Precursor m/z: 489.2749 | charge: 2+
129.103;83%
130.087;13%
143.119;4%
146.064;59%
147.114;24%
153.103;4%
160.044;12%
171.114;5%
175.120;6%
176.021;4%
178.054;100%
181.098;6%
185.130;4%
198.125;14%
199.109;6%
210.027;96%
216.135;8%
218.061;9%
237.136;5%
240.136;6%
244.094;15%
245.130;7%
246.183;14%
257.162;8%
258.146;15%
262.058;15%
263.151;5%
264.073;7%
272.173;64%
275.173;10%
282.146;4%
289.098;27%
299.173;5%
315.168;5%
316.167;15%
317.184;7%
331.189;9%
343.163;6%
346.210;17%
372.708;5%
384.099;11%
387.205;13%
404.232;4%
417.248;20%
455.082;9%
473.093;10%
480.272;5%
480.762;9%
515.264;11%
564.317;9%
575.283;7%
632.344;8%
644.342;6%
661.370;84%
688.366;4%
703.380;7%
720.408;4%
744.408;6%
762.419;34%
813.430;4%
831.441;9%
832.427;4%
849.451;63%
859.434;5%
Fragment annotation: 129.103 = y1-18, 130.087 = y1-17, 147.114 = y1, 198.125 = b2-18, 199.109 = b2-17, 216.135 = b2, 257.162 = y2-18, 258.146 = y2-17, 275.173 = y2, 299.173 = b3-18, 316.167 = PFA internal, 317.184 = b3, 331.189 = y6(2+), 346.210 = y3, 372.708 = y7-18(2+), 387.205 = PFAA internal, 417.248 = y4, 480.272 = precursor-18(2+), 480.762 = precursor-17(2+), 515.264 = PFAAQ internal, 564.317 = y5, 632.344 = b6, 644.342 = y6-17, 661.370 = y6, 703.380 = b7, 744.408 = y7-18, 762.419 = y7, 813.430 = b8-18, 831.441 = b8, 832.427 = y8-17, 849.451 = y8
Sequence: KSTPFAAQK - 0.99
Mods: none
Chemical formula: C44H72N12O13
Matched intensity: 49%
Backbone bonds with an ion: 8 of 8
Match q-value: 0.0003
Source protein: Small ribosomal subunit protein uS11 (rpsK, Q1Q170)
Residues: 53-61
Measured neutral mass: 976.535 Da

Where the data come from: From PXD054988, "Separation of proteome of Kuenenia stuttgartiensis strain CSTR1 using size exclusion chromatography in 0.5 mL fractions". Sample from Candidatus Kuenenia stuttgartensis. Sample details: run type: fraction series; strain: CSTR1; material: cell extract; extract: size exclusion fraction F3 (0.5 mL); fraction: F3. The digesting enzyme was trypsin. Instrument: Orbitrap Fusion; fragmentation: HCD.